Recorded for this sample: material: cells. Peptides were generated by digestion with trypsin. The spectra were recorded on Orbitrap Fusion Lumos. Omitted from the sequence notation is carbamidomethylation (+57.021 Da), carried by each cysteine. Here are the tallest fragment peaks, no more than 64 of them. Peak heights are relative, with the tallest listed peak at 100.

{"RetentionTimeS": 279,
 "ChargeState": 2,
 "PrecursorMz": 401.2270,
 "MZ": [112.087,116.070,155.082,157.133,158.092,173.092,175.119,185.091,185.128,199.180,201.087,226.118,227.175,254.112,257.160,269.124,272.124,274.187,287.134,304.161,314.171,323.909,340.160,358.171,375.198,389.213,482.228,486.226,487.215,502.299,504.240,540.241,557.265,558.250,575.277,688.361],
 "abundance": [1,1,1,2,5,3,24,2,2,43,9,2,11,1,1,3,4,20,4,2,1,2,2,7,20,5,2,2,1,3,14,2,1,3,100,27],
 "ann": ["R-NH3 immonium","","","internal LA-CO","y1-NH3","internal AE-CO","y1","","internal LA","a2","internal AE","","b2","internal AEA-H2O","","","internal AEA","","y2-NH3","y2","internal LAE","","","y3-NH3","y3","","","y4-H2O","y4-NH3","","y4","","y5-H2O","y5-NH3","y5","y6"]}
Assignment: LLAEAER (0.80) or ILAEAER (0.20)
Observed mass: 800.439 Da